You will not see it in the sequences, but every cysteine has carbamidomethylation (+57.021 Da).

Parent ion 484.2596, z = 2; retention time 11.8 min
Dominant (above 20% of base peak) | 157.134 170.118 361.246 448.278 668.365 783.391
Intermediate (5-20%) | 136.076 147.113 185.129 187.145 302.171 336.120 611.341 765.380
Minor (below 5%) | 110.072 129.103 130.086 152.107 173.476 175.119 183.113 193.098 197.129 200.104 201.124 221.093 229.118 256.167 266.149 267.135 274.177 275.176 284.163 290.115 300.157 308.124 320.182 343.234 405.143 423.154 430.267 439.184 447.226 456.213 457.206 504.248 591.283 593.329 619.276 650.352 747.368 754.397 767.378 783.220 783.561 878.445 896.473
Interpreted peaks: y1-H2O = 129.103 | y1-NH3 = 130.086 | Y immonium = 136.076 | y1 = 147.113 | a2 = 157.134 | b2 = 185.129 | internal-GY-CO = 193.098 | internal-LD-CO = 201.124 | internal-GY = 221.093 | internal-LD = 229.118 | internal-SK(hib)-CO = 274.177 | internal-SK(hib)-H2O = 284.163 | internal-GYS-H2O = 290.115 | b3 = 300.157 | internal-SK(hib) = 302.171 | internal-GYS = 308.124 | internal-DGY = 336.120 | y2-H2O = 343.234 | y2 = 361.246 | internal-DGYS = 423.154 | y3-H2O = 430.267 | y3 = 448.278 | y4-H2O = 593.329 | y4 = 611.341 | y5-H2O = 650.352 | y5 = 668.365 | y6-H2O = 765.380 | y6 = 783.391 | y7 = 896.473
Sequences that fit:
1. ALDGYSK(hib)K [fairly high]
Modified residues: hydroxyisobutyrylation on K7; Formula: C43H70N10O15; Matched intensity: 79%; Bonds covered: 7 of 7; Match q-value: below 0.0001; Observed mass: 966.505 Da; Order not fixed by the main ion series: none

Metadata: Organism: Mus musculus. Protease used: trypsin. Setup: Q Exactive Plus, HCD.